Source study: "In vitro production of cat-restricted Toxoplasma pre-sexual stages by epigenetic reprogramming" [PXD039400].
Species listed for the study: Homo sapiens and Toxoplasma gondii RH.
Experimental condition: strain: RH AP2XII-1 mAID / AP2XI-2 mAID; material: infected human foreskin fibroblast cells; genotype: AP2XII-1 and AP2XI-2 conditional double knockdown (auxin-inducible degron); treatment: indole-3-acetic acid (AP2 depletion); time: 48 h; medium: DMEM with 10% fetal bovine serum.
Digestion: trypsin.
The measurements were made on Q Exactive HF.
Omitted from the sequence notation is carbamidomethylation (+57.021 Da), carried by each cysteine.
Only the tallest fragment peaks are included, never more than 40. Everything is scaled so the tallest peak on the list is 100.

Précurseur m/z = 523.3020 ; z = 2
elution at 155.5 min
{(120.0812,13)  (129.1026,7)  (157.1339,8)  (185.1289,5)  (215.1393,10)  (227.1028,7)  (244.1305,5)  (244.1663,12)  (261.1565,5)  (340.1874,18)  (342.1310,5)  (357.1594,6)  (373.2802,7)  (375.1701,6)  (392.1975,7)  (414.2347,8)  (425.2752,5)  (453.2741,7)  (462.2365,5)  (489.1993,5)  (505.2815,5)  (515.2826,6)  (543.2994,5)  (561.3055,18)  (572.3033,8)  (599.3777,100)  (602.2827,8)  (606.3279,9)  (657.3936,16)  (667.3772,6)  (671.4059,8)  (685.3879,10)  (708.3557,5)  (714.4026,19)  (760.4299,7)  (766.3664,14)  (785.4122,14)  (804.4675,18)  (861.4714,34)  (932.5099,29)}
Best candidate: LAFDPELLK - firm, 99%
Modified residues: none | Elemental formula: C50H80N10O14 | Theoretical neutral mass: 1044.5855 Da | Error: +3.7 ppm | Share of listed intensity explained: 54% | Protein: ENTH domain-containing protein (BN1205_031680, B9QND0) | Residues whose order the peaks leave open: P5-E6, L7-K9
Fragment annotation:
- imm F, 120.0812
- y1-H2O, 129.1026
- a2, 157.1339
- b2, 185.1289
- int(PE), 227.1028
- int(PEL), 340.1874
- int(DPE), 342.1310
- y3, 373.2802
- int(PELL), 453.2741
- int(FDPE), 489.1993
- y5, 599.3777
- y6, 714.4026
- y7, 861.4714
- y8, 932.5099